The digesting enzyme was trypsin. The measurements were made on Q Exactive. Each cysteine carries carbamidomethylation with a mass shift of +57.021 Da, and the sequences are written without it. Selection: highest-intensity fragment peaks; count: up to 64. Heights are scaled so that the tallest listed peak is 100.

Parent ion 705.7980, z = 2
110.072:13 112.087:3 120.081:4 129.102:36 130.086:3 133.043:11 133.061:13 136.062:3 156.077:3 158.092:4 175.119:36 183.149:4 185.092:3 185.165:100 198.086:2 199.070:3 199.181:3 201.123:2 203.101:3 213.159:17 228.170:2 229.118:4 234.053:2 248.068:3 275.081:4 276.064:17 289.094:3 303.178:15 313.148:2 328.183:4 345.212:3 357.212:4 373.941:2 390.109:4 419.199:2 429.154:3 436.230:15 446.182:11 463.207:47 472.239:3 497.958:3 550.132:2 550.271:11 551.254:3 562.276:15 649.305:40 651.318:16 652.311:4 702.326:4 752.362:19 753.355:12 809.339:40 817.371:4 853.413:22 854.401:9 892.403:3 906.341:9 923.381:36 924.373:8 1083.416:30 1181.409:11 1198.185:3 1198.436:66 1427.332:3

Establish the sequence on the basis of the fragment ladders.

Precursor (2+) at m/z 705.7980: neutral mass 1409.581 Da.

Reading the y ions from the C-terminus, with water plus a proton (19.018) as the start:
y1 175.119: +156.101 = R
y2 303.178: +128.059 = Q
y3 463.207: +160.029 = C(+57.02)
y4 562.276: +99.069 = V
y5 649.305: +87.029 = S
y6 809.339: +160.034 = C(+57.02)
y7 923.381: +114.042 = N
y8 1083.416: +160.035 = C(+57.02)
y9 1198.436: +115.020 = D
From the last y ion up to MH+: 212.15 = possibly L/I + V

From a start of one proton (1.007), the b ions read from the N-terminal end:
b2 213.159: +212.152 = possibly L/I + V
b3 328.183: +115.024 = D

That gives [gap 212.152]DCNCSVCQR; these steps do not settle the rest.

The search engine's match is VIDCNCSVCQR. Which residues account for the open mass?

- VI: calculated 212.152, observed 212.152
Calculated mass 1409.585 Da; observed 1409.581 Da.

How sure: 0.99
Peak annotations: 185.165 a2, 1198.436 y9, 463.207 y3, 809.339 y6, 649.305 y5, 923.381 y7, 175.119 y1, 1083.416 y8, 213.159 b2, 276.064 DC internal, 562.276 y4, 303.178 y2, 133.043 imm(C(cam)), 1181.409 y9-17, 446.182 y3-17, 158.092 y1-17, 229.118 ID internal, 390.109 DCN internal, 275.081 CN internal, 328.183 b3, 248.068 CS internal, 112.087 imm(R-17), 289.094 CQ internal, 201.123 ID-28 internal